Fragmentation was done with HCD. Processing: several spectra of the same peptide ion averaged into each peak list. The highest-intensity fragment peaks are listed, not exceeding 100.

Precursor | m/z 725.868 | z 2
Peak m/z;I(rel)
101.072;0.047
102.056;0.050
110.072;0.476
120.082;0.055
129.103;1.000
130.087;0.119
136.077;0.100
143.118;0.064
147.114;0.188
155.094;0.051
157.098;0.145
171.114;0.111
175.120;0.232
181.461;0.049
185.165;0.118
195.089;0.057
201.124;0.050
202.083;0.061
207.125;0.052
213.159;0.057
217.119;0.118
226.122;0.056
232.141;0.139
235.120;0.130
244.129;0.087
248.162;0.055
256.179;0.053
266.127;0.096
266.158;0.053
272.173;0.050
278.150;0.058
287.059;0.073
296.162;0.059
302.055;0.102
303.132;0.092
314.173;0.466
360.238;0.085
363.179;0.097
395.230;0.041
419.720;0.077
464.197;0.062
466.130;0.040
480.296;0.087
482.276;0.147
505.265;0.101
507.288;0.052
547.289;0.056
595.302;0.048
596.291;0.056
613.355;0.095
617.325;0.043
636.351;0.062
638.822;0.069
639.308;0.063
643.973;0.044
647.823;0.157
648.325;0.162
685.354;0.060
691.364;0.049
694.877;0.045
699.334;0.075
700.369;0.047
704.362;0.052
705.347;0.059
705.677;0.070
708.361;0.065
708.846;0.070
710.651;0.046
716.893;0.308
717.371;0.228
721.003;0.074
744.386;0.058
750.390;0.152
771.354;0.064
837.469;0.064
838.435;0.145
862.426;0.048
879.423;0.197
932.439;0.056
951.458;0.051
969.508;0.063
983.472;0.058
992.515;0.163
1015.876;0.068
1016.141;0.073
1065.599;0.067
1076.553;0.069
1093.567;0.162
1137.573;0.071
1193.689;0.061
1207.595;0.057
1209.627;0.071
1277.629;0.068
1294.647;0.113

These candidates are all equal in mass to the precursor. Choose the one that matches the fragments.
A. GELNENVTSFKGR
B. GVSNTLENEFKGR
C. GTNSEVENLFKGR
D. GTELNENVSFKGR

Chosen: B (GVSNTLENEFKGR).

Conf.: 99%
Annotation:
102.056: imm E
120.082: imm F
129.103: a2+
157.098: b2+
175.120: y1+
226.122: b3-H2O+
232.141: y2+
244.129: b3+
303.132: internal SNT
360.238: y3+
547.289: y9++
595.302: y10-H2O++
636.351: y5+
638.822: b12++
639.308: y11-NH3++
647.823: y11++
648.325: y11++ iso1
717.371: prec-NH3++
750.390: y6+
879.423: y7+
992.515: y8+
1076.553: y9-NH3+
1093.567: y9+
1207.595: y10+
1277.629: y11-NH3+
1294.647: y11+